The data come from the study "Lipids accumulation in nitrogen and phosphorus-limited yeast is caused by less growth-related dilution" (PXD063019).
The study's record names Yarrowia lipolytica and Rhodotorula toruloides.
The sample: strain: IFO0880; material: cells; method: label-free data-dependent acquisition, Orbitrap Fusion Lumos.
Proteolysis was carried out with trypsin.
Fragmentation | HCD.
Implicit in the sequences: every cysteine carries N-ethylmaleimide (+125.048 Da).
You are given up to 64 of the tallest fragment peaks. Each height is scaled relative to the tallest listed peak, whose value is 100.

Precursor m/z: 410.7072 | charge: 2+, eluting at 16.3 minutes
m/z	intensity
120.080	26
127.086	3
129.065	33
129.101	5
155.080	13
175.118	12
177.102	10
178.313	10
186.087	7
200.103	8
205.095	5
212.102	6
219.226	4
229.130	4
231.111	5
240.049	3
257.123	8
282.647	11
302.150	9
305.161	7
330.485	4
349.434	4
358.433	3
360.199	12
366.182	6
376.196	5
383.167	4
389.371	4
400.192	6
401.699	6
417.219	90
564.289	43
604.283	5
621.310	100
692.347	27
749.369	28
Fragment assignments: y1 +R = 175.118 | y3 +GQ = 360.199 | y4 +G = 417.219 | y5 +F = 564.289 | y5²⁺ = 282.647 | y6 +G = 621.310 | y7 +A = 692.347 | y8 +G = 749.369 | b2 +AG = 129.065 | b3 +A = 200.103 | b4 +G = 257.123 | y4-NH3 = 400.192 | y6-NH3 = 604.283 | a4 = 229.130 | precursor-H2O²⁺ = 401.699 | int. GF-CO = 177.102 | int. GQ = 186.087 | int. GF = 205.095 | immonium F = 120.080
Proposed sequence: AGAGFGGQR (99%)
Mods: none | Formula: C34H53N13O11 | Calculated mass: 819.3987 Da | Mass error: +1.3 ppm | Backbone bonds with an ion: 7 of 8 | Taxon: Rhodotorula toruloides | Observed mass: 819.400 Da